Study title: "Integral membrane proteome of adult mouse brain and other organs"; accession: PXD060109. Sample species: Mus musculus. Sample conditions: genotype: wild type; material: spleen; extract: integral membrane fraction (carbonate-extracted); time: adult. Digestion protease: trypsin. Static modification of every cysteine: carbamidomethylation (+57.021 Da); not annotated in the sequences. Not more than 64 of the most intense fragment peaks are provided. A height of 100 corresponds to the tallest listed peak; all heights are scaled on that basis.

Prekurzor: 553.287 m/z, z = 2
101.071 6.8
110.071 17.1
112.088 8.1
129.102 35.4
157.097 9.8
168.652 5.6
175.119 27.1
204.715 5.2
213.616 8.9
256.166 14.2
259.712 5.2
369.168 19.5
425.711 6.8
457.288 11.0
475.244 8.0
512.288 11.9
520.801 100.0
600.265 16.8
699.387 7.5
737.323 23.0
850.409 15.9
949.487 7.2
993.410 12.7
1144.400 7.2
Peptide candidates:
1) GVVIHCQHR 99%
Mods: only the fixed ones; Formula: C46H76N18O12S; Theoretical neutral mass: 1104.5611 Da; Explained intensity: 55%; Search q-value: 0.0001; Species: Mus musculus; Observed mass: 1104.559 Da; Stretches of unproven order: G1-V2, C6-H8
Ions assigned:
129.10  a2
175.12  y1
737.32  y5
369.17  y5²⁺
110.07  H immonium
600.27  y4
850.41  y6
256.17  b3
157.10  b2
112.09  R-NH3 immonium
475.24  y7²⁺
949.49  y7
101.07  Q immonium
425.71  y6²⁺